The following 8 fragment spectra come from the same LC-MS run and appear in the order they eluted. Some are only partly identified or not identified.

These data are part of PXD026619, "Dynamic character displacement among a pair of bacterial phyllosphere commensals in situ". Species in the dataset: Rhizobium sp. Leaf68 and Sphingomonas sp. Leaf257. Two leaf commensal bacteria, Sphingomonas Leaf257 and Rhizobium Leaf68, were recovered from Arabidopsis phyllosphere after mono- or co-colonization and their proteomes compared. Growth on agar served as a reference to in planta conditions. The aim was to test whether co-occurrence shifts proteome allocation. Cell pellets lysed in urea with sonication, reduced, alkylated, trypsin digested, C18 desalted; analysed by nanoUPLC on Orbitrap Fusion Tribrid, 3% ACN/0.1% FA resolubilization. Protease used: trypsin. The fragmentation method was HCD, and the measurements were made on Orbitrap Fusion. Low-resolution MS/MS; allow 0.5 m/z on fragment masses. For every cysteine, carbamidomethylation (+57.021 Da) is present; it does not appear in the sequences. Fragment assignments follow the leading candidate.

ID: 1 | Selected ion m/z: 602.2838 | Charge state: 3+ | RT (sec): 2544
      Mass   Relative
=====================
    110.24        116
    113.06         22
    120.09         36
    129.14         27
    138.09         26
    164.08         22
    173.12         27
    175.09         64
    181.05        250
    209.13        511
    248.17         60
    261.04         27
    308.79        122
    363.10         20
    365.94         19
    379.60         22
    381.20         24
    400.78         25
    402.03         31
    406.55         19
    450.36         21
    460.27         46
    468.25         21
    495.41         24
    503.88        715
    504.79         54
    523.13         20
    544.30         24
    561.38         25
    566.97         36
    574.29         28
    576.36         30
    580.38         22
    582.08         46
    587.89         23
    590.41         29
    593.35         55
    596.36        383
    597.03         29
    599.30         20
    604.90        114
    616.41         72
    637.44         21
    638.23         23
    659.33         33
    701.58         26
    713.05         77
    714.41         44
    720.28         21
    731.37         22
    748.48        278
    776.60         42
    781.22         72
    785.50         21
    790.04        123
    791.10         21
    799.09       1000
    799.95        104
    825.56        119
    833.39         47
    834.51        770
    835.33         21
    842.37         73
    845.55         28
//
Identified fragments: y1 +R at 175.09, y3 +VW at 460.27, y4 +R at 616.41, y4^2 at 308.79, y5 +D at 731.37, y8^2 +FGA at 503.88, y9^2 +D at 561.38, y10^2 +S at 604.90, y13^2 +ASE at 748.48, y14^2 +T at 799.09, y15^2 +A at 834.51, b2 +HA at 209.13, b4 +TA at 381.20, b5 +S at 468.25, y4-17 at 599.30, y14-18^2 at 790.04, y15-18^2 at 825.56, a2 or y2^2 at 181.05, prec-18^3 at 596.36, Imm-F at 120.09
Match: HATASESDFGADRVWR (confident, 99%)
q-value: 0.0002

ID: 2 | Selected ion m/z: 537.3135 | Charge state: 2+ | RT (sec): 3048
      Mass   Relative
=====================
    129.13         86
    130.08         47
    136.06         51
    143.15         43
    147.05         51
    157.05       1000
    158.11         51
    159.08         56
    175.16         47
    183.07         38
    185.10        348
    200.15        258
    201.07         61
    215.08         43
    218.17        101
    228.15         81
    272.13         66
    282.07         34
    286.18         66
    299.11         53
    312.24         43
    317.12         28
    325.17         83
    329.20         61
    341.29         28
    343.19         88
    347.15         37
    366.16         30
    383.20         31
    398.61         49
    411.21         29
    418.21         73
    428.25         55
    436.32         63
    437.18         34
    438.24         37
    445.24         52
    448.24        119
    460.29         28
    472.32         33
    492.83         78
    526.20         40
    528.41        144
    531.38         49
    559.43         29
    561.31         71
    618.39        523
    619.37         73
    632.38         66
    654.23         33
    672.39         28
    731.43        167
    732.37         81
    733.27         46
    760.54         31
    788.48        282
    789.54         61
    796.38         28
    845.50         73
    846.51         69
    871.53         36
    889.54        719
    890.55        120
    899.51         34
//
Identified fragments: y1 +K at 147.05, y2 +A at 218.17, y3 +E at 347.15, y4 +T at 448.24, y5 +L at 561.31, y6 +G at 618.39, y7 +L at 731.43, y8 +G at 788.48, y9 +T at 889.54, b2 +AI at 185.10, b3 +T at 286.18, b4 +G at 343.19, y1-18 at 129.13, y2-18 at 200.15, y3-18 at 329.20, y9-18 at 871.53, b4-18 at 325.17, b5-18 at 438.24, a2 at 157.05, a5 at 428.25, a10 at 899.51, prec-18^2 at 528.41, y6 isotope at 619.37, y7 isotope at 732.37, y8 isotope at 789.54, y9 isotope at 890.55
Match: AITGLGLTEAK (confident, 99%)
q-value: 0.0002

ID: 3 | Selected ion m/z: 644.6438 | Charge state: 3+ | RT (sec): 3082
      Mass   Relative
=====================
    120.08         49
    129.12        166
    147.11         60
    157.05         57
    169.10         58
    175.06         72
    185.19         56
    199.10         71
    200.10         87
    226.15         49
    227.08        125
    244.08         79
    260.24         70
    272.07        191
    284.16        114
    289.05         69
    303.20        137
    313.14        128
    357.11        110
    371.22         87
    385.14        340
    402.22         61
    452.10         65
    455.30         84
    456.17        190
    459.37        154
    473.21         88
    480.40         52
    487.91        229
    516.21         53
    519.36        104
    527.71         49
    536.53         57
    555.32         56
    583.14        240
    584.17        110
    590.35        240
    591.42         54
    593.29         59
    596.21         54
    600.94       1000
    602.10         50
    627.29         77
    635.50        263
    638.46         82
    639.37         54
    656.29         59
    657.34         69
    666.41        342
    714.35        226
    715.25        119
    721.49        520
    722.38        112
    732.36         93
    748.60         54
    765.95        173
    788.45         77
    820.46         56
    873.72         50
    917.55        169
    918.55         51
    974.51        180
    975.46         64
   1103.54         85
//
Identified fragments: y1 +K at 147.11, y2 +R at 303.20, y4 +TD at 519.36, y4^2 at 260.24, y5 +A at 590.35, y6 +M at 721.49, y7 +V at 820.46, y8 +P at 917.55, y8^2 at 459.37, y9 +G at 974.51, y9^2 at 487.91, y10 +E at 1103.54, y11^2 +P at 600.94, y12^2 +M at 666.41, y14^2 +AQ at 765.95, b2 +QC at 289.05, b3 +L at 402.22, b4 +A at 473.21, b6 +QM at 732.36, y1-18 at 129.12, y12-18^2 at 657.34, b2-17 at 272.07, b3-17 at 385.14, b4-18 at 455.30, b4-17 at 456.17, b6-18 at 714.35, y5 isotope at 591.42, b6-18 isotope at 715.25, y6 isotope at 722.38, y8 isotope at 918.55, y9 isotope at 975.46
Match: QCLAQMPEGPVMATDRK (confident, 99%)
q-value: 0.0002 | Protein match: NADH-quinone oxidoreductase subunit D (nuoD, A0ABU5LNN9)

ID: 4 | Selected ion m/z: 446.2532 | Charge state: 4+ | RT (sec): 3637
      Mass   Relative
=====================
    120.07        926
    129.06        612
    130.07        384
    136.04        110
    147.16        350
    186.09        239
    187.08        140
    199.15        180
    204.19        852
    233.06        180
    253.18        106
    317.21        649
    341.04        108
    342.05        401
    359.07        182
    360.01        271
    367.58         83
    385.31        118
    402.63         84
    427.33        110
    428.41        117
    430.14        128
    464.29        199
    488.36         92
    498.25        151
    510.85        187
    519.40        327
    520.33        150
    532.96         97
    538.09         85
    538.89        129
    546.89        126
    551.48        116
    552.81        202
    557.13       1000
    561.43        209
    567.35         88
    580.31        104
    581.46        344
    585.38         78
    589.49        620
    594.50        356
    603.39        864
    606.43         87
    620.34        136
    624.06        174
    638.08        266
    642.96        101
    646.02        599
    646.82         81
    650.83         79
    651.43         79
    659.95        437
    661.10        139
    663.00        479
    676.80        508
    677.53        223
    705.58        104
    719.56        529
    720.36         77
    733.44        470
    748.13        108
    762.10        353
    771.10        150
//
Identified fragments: y1 +K at 147.16, y2 +G at 204.19, y3 +L at 317.21, y4 +F at 464.29, y9^2 at 510.85, y10^2 +T at 561.43, y11^2 +Y at 642.96, y13^3 +RD at 519.40, y14^3 +L at 557.13, b4 at 498.25, b8^2 at 488.36, b10^2 +ET at 603.39, b11^2 +L at 659.95, b12^2 +F at 733.44, y1-18 at 129.06, y2-18 at 186.09, b11-18^2 at 650.83, a2 at 199.15, Imm-F at 120.07, Imm-Y at 136.04
Match: LLRDYTGRETLFLGK (confident, 99%)
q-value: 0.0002

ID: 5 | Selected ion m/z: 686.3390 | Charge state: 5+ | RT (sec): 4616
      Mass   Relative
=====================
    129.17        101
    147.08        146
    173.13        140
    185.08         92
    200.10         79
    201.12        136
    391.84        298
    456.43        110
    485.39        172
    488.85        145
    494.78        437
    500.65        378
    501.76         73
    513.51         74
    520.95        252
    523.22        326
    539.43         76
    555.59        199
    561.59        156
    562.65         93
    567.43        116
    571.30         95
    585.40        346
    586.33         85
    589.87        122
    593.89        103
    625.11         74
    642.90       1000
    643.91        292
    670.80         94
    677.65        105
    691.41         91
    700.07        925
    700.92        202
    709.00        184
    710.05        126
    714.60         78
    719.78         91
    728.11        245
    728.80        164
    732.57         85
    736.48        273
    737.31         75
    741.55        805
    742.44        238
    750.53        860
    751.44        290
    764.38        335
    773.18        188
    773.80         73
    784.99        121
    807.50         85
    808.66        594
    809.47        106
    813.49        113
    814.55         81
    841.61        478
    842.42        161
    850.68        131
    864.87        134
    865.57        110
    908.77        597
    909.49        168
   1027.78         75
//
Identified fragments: y1 +K at 147.08, y7 at 813.49, y9 +TL at 1027.78, y13^2 at 773.18, y14^2 +A at 808.66, y15^2 +L at 864.87, y16^2 +S at 908.77, y18^3 +TL at 677.65, b7^2 at 391.84, b8^2 +E at 456.43, b9^2 +E at 520.95, b10^2 +E at 585.40, b11^2 +D at 642.90, b12^2 +N at 700.07, b13^2 +T at 750.53, b15^2 +LS at 850.68, b15^3 at 567.43, b7-18 at 764.38, b15-18^2 at 841.61, a1 or y1-18 at 129.17, y5-17 or y15-18^3 at 571.30
Match: RGPRAEDEEEDNTLSLAQMEETLKPQALEK (confident, 99%)
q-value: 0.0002 | Protein match: RNA polymerase sigma factor RpoD (rpoD, A0A147J5I8)

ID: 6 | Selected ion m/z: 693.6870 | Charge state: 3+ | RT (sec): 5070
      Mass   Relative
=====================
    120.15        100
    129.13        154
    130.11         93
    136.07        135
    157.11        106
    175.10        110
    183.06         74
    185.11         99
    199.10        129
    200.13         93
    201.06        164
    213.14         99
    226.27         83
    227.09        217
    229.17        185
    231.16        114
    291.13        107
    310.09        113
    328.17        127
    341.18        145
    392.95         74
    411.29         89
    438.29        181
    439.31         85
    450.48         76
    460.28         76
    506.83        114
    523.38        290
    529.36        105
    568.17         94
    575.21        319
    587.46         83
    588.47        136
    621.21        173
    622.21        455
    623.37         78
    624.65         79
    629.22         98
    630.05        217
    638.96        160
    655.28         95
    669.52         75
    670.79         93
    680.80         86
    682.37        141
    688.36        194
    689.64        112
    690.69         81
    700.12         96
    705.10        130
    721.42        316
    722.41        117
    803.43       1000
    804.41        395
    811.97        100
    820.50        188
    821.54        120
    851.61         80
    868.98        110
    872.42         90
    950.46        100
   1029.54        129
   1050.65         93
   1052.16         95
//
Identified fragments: y3 +GSK at 291.13, y5 +TM at 523.38, y6 +V at 622.21, y7 +V at 721.42, y8 +V at 820.50, y10 +TE at 1050.65, y12^2 +PE at 638.96, b4 at 460.28, b5 +D at 575.21, b6 +L at 688.36, b7 +D at 803.43, b9 +PE at 1029.54, a1 or y1-18 at 129.13, Imm-F at 120.15, y6 isotope at 623.37, y7 isotope at 722.41, b7 isotope at 804.41, y8 isotope at 821.54
Match: RFGVDLDPETEVVVTMGSK (confident, 98%)
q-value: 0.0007

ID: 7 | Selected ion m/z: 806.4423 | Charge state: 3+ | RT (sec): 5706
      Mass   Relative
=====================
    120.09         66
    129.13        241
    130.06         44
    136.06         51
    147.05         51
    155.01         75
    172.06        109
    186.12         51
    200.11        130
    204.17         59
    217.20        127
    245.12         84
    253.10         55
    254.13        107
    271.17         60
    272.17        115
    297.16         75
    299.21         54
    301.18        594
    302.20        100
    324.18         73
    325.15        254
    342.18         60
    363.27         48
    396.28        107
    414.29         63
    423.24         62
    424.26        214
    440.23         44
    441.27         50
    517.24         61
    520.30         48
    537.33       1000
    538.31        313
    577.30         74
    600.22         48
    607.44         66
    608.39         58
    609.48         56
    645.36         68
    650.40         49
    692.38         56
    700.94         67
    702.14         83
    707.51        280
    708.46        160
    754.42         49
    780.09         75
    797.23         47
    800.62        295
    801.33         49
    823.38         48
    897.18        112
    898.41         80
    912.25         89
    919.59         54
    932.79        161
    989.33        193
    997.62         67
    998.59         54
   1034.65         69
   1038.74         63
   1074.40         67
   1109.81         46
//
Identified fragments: y1 +K at 147.05, y2 +G at 204.17, y3 +P at 301.18, y4 +L at 414.29, y5 +Y at 577.30, y6 +D at 692.38, y13^2 at 702.14, y15^2 +GV at 780.09, y16^2 +S at 823.38, y17^2 +F at 897.18, y18^2 +A at 932.79, y19^2 +L at 989.33, y20^2 +V at 1038.74, y22^2 +AA at 1109.81, b2 +QA at 200.11, b3 +A at 271.17, b4 +A at 342.18, b5 +V at 441.27, y1-18 at 129.13, y2-18 at 186.12, y4-18 at 396.28, b3-18 at 253.10, b3-17 at 254.13, b4-18 at 324.18, b4-17 at 325.15, b5-18 at 423.24, b5-17 at 424.26, b6-17 at 537.33, b7-18 at 607.44, b8-18 at 754.42, b11-18 at 997.62, b19-18^2 at 912.25, a2 at 172.06, prec-18^3 at 800.62, Imm-F at 120.09, Imm-Y at 136.06, b6-17 isotope at 538.31
Match: QAAAVLAFSGVKPGDTVIDYLPGK (leaning, 70%); else QAAAVIAFSGVKPGDTVIDYLPGK (doubtful, 30%)
Mass alone cannot separate the I and L versions.

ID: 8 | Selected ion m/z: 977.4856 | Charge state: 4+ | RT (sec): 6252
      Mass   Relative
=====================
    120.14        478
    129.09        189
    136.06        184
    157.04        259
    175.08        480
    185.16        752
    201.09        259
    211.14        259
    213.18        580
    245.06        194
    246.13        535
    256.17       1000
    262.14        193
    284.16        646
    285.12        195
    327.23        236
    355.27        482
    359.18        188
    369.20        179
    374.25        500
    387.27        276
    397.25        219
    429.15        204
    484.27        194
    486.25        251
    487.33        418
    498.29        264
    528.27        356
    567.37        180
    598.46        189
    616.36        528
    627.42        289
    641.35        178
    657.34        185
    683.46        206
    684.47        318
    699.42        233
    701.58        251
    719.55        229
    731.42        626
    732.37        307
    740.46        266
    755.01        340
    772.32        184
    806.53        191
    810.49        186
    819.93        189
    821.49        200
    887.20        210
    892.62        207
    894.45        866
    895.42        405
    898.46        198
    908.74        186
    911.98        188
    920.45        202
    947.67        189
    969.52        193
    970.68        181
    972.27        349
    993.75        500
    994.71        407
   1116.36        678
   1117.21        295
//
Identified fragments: y1 +R at 175.08, y2 +A at 246.13, y3 +Q at 374.25, y4 +L at 487.33, y5 +E at 616.36, y6 +D at 731.42, y7 +Y at 894.45, y15^2 at 892.62, b2 +VI at 213.18, b3 +A at 284.16, b4 +I at 397.25, b6 +DE at 641.35, b7 +V at 740.46, b13^2 at 719.55, b14^2 +A at 755.01, b15^2 +E at 819.93, b18^2 +AGG at 911.98, b19^2 +A at 947.67, a2 at 185.16, a3 at 256.17, Imm-F at 120.14, Imm-Y at 136.06, y6 isotope at 732.37, y7 isotope at 895.42
Match: VIAIDEVPERLAMAEAGGAETINFAETDVYDELQAR (confident, 99%)
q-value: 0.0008 | Protein match: Glutathione-dependent formaldehyde dehydrogenase (HKX05_19815, A0A7Y7QYK4)